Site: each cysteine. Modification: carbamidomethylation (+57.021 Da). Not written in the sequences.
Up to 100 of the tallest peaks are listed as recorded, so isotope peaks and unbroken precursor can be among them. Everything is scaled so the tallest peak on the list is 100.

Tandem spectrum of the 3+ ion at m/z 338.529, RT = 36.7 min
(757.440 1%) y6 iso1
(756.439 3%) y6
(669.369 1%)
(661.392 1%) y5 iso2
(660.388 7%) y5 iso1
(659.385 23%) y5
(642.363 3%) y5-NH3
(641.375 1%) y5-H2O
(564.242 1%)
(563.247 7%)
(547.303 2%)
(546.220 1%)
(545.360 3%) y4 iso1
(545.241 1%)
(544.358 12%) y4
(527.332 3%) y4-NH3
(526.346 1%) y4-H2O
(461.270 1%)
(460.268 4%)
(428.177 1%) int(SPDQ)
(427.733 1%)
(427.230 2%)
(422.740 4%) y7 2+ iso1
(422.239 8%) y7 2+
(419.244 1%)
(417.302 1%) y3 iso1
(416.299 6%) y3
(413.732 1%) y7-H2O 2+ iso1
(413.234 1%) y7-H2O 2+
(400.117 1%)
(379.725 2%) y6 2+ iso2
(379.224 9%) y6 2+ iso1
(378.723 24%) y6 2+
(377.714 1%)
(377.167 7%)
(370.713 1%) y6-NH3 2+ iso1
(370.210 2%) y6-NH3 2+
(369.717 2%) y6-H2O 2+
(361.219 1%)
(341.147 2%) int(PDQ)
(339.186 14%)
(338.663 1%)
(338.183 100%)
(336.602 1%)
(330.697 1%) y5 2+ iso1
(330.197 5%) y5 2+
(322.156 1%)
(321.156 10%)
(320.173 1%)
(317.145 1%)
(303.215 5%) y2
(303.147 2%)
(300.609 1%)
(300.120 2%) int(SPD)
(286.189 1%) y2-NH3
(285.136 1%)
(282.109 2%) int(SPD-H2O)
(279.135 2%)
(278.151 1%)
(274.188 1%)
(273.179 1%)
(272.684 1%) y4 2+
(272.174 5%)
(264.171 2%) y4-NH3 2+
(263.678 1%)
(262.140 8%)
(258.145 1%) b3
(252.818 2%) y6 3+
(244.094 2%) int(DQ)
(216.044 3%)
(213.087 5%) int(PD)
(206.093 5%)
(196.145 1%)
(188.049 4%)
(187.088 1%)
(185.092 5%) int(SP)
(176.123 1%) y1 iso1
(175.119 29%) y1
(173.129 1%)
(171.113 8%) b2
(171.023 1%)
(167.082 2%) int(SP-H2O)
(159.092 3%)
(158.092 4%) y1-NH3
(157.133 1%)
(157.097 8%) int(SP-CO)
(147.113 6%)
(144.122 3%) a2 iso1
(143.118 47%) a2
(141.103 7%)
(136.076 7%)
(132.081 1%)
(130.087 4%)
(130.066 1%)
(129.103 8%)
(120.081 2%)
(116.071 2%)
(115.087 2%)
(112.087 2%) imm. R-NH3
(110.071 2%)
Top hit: GLSPDQIKR [confident]
Elemental formula: C43H76N14O14 | Cleavages seen: 7 of 8 | Source protein: Calcium-transporting ATPase (100302733, C7AQP4) | Residues whose order the peaks leave open: G1-L2

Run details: The specimen is from Bombyx mori. Protein cleavage by trypsin. Which instrument and fragmentation? Orbitrap Exploris 480 and HCD.